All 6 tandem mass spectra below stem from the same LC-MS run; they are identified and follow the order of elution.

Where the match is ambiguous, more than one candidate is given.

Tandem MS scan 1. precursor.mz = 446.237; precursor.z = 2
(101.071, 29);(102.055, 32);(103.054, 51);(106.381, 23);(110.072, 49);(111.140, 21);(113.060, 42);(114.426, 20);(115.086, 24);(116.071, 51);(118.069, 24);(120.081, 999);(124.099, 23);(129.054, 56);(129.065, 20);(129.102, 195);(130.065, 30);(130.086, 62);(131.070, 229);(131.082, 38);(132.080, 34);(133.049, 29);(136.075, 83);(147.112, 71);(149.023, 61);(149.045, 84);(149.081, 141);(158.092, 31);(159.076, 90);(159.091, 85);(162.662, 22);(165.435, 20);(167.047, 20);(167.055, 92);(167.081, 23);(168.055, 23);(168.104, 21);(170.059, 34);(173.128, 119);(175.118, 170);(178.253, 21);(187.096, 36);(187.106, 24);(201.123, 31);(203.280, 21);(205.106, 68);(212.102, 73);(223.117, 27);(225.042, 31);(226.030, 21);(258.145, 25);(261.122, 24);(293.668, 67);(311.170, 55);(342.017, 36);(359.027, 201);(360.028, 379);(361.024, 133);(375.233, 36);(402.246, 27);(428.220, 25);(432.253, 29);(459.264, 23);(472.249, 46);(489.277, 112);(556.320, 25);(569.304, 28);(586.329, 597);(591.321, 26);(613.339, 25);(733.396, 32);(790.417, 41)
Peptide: TGFPNVTR (prob. 99%)
PTMs: none
Monoisotopic mass: 890.4610 Da
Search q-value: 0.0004
Organism: Mus musculus
Order taken from the database: V6-T7
Explained peaks: 120.081 -> imm. F | 131.082 -> a(2) | 158.092 -> y(1)-NH3 | 159.076 -> b(2) | 173.128 -> internal VT-CO | 175.118 -> y(1) | 201.123 -> internal VT | 212.102 -> internal PN | 293.668 -> y(5)²⁺ | 311.170 -> internal PNV | 375.233 -> y(3) | 472.249 -> y(4)-NH3 | 489.277 -> y(4) | 569.304 -> y(5)-NH3 | 586.329 -> y(5) | 733.396 -> y(6) | 790.417 -> y(7)

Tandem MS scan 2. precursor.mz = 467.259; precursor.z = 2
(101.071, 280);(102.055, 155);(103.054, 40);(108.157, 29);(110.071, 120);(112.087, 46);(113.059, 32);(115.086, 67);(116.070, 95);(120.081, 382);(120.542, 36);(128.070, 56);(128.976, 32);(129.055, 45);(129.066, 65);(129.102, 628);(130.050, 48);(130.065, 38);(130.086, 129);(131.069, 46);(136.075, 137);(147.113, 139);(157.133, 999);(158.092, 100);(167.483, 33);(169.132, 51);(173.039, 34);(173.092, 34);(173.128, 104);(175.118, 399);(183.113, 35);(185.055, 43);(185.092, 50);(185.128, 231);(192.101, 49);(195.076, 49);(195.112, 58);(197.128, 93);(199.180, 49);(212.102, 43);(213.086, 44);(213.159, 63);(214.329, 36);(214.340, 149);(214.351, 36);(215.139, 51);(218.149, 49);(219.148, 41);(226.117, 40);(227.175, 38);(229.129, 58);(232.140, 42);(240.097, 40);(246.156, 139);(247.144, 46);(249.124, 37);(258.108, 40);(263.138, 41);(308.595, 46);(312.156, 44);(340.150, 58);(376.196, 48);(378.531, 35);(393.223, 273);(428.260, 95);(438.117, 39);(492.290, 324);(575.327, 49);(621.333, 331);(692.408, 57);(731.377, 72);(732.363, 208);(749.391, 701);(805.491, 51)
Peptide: AIQEVFAR (prob. 99%)
PTMs: none
Monoisotopic mass: 932.5080 Da
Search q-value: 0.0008
Organism: Mus musculus
Order taken from the database: A1-I2
Explained peaks: 101.071 -> imm. Q | 102.055 -> imm. E | 112.087 -> imm. R-NH3 | 120.081 -> imm. F | 157.133 -> a(2) | 158.092 -> y(1)-NH3 | 175.118 -> y(1) | 185.128 -> b(2) | 219.148 -> internal VF-CO | 229.129 -> y(2)-NH3 | 240.097 -> internal QE-H2O | 246.156 -> y(2) | 247.144 -> internal VF | 258.108 -> internal QE | 376.196 -> y(3)-NH3 | 393.223 -> y(3) | 492.290 -> y(4) | 621.333 -> y(5) | 731.377 -> y(6)-H2O | 732.363 -> y(6)-NH3 | 749.391 -> y(6)

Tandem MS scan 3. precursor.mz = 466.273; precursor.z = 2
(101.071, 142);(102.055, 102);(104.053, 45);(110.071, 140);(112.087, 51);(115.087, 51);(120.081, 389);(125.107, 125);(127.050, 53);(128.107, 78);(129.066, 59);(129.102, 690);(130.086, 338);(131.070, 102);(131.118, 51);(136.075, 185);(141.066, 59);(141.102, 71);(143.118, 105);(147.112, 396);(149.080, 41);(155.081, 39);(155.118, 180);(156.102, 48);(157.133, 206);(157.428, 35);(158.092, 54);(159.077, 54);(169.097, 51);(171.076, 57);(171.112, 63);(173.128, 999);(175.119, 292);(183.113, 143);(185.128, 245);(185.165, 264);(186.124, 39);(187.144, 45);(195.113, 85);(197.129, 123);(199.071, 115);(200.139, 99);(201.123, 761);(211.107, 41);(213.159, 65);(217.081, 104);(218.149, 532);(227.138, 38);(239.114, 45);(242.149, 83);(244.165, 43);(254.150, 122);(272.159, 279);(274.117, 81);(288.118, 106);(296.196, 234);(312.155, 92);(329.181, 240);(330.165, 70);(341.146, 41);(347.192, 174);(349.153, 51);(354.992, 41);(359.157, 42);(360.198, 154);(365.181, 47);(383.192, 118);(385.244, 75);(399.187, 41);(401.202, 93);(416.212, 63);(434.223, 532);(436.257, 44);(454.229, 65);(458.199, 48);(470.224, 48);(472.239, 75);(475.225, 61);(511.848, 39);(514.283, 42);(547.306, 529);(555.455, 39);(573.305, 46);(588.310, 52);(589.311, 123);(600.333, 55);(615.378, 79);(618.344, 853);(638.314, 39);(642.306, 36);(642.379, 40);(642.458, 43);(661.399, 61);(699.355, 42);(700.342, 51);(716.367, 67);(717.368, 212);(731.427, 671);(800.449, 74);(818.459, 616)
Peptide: LSLALSEAK (prob. 90%)
PTMs: none
Monoisotopic mass: 930.5386 Da
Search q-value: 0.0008
Organism: Mus musculus
Order taken from the database: none
Explained peaks: 102.055 -> imm. E | 129.102 -> y(1)-H2O | 130.086 -> y(1)-NH3 | 147.112 -> y(1) | 157.133 -> internal LA-CO | 173.128 -> a(2) | 183.113 -> b(2)-H2O | 185.128 -> internal LA | 199.071 -> internal SE-H2O | 200.139 -> y(2)-H2O | 201.123 -> b(2) | 217.081 -> internal SE | 218.149 -> y(2) | 254.150 -> internal SLA-H2O | 272.159 -> internal SLA | 288.118 -> internal SEA | 296.196 -> b(3)-H2O | 329.181 -> y(3)-H2O | 330.165 -> y(3)-NH3 | 347.192 -> y(3) | 385.244 -> b(4) | 401.202 -> internal ALSE | 416.212 -> y(4)-H2O | 434.223 -> y(4) | 547.306 -> y(5) | 600.333 -> y(6)-H2O | 618.344 -> y(6) | 731.427 -> y(7) | 800.449 -> y(8)-H2O | 818.459 -> y(8)

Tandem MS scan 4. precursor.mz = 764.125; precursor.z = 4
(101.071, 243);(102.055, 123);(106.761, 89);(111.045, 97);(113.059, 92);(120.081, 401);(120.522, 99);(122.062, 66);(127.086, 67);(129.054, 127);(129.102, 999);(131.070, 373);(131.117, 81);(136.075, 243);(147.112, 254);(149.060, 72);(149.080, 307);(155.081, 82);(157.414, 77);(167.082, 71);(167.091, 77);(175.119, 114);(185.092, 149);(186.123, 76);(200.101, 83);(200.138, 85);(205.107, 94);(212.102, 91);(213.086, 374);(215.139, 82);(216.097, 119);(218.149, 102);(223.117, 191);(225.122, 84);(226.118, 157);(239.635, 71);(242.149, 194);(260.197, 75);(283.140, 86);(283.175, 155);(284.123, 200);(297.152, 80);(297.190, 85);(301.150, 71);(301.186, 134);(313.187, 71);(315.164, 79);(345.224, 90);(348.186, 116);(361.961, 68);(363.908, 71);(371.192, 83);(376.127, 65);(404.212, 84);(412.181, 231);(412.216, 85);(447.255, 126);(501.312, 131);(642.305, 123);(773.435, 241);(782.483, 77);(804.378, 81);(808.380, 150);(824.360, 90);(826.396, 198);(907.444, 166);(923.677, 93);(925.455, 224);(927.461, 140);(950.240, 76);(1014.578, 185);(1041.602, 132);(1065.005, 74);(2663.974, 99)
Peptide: GPGLSTEPSVPDAQVSTRPSQSAGNADVNSK (prob. 90%)
PTMs: none
Monoisotopic mass: 3052.4697 Da
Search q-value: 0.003
Organism: Mus musculus
Order taken from the database: G1-P2, L4-S5, T6-E7, P8-S9, P11-A23, G24-D27, N29-S30
Explained peaks: 101.071 -> imm. Q | 102.055 -> imm. E | 127.086 -> a(2) | 129.102 -> y(1)-H2O | 147.112 -> y(1) | 155.081 -> b(2) | 212.102 -> b(3) | 348.186 -> y(3) | 412.216 -> b(5) | 447.255 -> y(4) | 642.305 -> b(7) | 804.378 -> y(8) | 808.380 -> b(9)-H2O | 826.396 -> b(9) | 907.444 -> b(10)-H2O | 925.455 -> b(10) | 1065.005 -> y(21)²⁺

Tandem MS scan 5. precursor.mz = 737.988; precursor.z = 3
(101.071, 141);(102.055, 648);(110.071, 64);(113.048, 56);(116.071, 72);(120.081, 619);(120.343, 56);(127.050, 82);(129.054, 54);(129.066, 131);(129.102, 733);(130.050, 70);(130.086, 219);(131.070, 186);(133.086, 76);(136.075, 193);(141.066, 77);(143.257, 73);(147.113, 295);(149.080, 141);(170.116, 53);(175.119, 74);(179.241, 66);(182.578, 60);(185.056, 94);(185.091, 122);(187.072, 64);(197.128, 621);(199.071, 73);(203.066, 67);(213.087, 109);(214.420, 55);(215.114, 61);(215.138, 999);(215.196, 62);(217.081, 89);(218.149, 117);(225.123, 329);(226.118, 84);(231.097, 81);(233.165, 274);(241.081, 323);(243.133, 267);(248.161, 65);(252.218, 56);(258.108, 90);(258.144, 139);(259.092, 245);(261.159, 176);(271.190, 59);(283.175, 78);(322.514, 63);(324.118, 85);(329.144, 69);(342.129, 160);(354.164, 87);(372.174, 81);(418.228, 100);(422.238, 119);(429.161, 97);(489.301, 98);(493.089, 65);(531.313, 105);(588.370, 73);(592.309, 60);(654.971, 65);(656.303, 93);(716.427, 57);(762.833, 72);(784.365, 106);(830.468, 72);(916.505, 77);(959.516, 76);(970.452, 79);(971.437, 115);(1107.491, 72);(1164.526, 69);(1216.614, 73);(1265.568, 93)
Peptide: ELEETSEETGHWQSM[+15.9949]FQK (prob. 99%)
PTMs: oxidation on M15
Monoisotopic mass: 2210.9426 Da
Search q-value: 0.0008
Organism: Mus musculus
Order taken from the database: E1-L2, E4-E8, S14-M15, F16-Q17
Explained peaks: 101.071 -> imm. Q | 102.055 -> a(1) | 110.071 -> imm. H | 120.081 -> imm. F | 129.102 -> y(1)-H2O | 130.086 -> y(1)-NH3 | 147.113 -> y(1) | 215.138 -> a(2) | 225.123 -> b(2)-H2O | 243.133 -> b(2) | 258.144 -> y(2)-NH3 | 354.164 -> b(3)-H2O | 372.174 -> b(3) | 422.238 -> y(3) | 592.309 -> y(5)-CH4SO | 656.303 -> y(5) | 784.365 -> y(6) | 970.452 -> y(7) | 1107.491 -> y(8) | 1164.526 -> y(9) | 1265.568 -> y(10)

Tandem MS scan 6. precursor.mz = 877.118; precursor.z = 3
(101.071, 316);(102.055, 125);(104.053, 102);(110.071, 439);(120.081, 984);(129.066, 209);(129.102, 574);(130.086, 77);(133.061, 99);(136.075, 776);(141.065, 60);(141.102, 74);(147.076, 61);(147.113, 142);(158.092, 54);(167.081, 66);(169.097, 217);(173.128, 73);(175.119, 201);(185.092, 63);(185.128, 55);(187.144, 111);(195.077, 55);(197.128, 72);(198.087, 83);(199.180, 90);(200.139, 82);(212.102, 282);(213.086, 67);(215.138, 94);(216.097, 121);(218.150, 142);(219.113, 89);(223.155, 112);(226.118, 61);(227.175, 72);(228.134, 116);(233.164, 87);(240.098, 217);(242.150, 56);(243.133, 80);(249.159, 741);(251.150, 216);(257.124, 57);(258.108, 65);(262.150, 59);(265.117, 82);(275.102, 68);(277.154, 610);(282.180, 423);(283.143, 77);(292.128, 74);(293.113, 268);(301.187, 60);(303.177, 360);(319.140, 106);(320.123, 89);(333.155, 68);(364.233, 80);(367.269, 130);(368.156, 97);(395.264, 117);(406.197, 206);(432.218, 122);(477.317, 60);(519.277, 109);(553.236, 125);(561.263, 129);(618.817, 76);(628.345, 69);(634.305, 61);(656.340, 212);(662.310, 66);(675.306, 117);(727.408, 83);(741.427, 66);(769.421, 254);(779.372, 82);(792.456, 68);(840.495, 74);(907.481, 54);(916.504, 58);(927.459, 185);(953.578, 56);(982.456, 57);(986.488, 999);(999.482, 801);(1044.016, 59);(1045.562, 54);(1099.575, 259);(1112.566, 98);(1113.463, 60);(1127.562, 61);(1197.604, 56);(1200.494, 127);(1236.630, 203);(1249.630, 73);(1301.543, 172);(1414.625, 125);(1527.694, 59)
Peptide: IYVPALIFGQLLTSSNYDDDEKK (prob. 90%)
PTMs: none
Monoisotopic mass: 2628.3323 Da
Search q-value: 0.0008
Organism: Mus musculus
Order taken from the database: I1-Y2, P4-Q10, S15-D18, D20-K22
Explained peaks: 101.071 -> imm. Q | 102.055 -> imm. E | 120.081 -> imm. F | 129.102 -> y(1)-H2O | 130.086 -> y(1)-NH3 | 136.075 -> imm. Y | 147.113 -> y(1) | 249.159 -> a(2) | 277.154 -> b(2) | 282.180 -> internal PAL | 333.155 -> internal FGQ | 395.264 -> internal PALI | 519.277 -> y(4) | 634.305 -> y(5) | 1113.463 -> y(9) | 1127.562 -> y(20)²⁺ | 1200.494 -> y(10) | 1249.630 -> y(22)-H2O²⁺ | 1301.543 -> y(11) | 1414.625 -> y(12) | 1527.694 -> y(13)

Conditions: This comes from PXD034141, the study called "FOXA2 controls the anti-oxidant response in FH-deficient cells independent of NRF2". This sample is of Mus musculus origin. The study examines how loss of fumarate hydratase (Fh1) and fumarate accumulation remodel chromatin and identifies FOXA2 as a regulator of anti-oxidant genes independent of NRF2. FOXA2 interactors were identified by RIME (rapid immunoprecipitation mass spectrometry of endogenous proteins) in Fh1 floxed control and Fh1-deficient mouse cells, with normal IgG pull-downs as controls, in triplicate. Experimental condition: strain: Fh1fl/fl cell line; material: cells; genotype: wild type (Fh1 floxed); time: 48 hours culture; extract: RIME immunoprecipitation, on-bead tryptic digest. Proteolysis was carried out with trypsin. Acquisition: HCD on Q Exactive HF.